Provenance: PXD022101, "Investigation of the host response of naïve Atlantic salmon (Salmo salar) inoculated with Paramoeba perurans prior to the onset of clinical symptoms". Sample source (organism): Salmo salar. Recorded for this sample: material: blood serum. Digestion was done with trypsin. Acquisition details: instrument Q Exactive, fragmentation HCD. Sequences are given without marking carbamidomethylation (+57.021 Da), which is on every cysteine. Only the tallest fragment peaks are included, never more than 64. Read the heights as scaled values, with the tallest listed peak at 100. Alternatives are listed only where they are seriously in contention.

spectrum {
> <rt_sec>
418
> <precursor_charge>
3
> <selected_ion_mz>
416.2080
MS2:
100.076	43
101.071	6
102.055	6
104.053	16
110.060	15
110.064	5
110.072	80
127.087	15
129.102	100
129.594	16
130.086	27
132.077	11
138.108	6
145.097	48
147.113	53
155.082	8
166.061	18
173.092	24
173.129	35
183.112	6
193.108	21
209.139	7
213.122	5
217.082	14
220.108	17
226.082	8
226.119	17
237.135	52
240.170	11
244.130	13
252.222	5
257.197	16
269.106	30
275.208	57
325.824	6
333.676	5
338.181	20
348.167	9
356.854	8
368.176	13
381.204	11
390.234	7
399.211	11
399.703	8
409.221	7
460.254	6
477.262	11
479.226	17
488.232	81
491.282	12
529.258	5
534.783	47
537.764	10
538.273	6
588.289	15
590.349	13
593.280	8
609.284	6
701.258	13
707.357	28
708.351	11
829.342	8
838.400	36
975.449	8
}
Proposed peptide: ATVHMSETDKK
Assignment confidence: 0.99
Monoisotopic mass: 1245.6023 Da | Precursor mass error: -0.1 ppm | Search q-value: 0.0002 | Protein match: Kininogen (LOC106584303, A0A1S3PBB7) | Organism: Salmo salar
Labelled peaks:
mz,ion
102.055,E immonium
104.053,M immonium
110.072,H immonium
129.102,y1-H2O
129.594,y2-NH3^2
130.086,y1-NH3
138.108,y2^2
145.097,a2
147.113,y1
155.082,b2-H2O
173.092,b2
209.139,VH-CO internal
217.082,SE internal
237.135,VH internal
244.130,DK internal
257.197,y2-H2O
269.106,HM internal
275.208,y2
325.824,y8^3
338.181,TVH internal
368.176,VHM internal
390.234,y3
409.221,b4
479.226,y8-H2O^2
488.232,y8^2
491.282,y4
529.258,y9-NH3^2
537.764,y9^2
588.289,y10^2
609.284,b6-H2O
707.357,y6
838.400,y7
975.449,y8